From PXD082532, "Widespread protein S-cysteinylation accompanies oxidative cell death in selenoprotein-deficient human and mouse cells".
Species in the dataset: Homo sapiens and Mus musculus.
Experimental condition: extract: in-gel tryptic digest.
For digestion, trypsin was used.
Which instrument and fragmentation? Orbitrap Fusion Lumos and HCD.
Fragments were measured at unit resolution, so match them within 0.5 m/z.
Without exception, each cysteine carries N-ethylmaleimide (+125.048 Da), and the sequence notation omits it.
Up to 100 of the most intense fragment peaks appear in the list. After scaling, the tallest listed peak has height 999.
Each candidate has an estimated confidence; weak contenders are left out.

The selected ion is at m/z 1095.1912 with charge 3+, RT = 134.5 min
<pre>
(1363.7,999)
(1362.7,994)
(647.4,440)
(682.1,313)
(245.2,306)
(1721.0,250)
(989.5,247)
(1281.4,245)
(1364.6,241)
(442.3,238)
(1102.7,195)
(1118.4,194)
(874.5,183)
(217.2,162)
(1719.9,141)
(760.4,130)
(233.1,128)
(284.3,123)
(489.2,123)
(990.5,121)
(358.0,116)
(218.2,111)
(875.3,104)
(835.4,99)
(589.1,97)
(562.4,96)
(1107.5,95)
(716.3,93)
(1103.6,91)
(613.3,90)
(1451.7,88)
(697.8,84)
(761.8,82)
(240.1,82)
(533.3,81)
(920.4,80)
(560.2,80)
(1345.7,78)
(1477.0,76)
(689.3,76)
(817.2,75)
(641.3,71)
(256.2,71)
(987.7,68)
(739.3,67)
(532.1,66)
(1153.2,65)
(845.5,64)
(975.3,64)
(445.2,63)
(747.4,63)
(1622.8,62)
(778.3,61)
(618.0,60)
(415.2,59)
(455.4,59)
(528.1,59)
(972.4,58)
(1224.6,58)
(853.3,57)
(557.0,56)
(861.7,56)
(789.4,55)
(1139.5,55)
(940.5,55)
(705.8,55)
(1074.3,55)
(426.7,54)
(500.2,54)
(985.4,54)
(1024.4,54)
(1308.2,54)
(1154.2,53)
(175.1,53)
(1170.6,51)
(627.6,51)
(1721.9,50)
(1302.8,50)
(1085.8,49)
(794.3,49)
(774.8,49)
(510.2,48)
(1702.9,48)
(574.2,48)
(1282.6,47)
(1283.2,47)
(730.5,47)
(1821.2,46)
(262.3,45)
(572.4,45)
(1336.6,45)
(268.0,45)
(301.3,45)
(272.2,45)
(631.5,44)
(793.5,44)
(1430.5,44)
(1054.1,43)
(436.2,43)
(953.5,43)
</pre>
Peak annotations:
175.1 y1
240.1 b2-H2O
272.2 y2-NH3
436.2 y3
442.3 b4-H2O
533.3 y4-NH3
647.4 y5
682.1 y11²⁺
760.4 y6
817.2 b6-H2O
835.4 b6
874.5 y7
875.3 y7 iso1
989.5 y8
990.5 y8 iso1
1102.7 y9
1103.6 y9 iso1
1118.4 b8
1281.4 b9
1282.6 b9 iso1
1345.7 y11-NH3
1362.7 y11
1363.7 y11 iso1
1451.7 b11
1622.8 y13
1702.9 y14-NH3
1719.9 y14
Putative IDs:
1) EQSDFCPWYIGLPFIPYLDNLPNFNR [99%]
Mods: only the fixed ones
Error: +1.0 ppm
Share of listed intensity explained: 50%
Bonds covered: 14 of 25
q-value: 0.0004
Precursor neutral mass: 3282.552 Da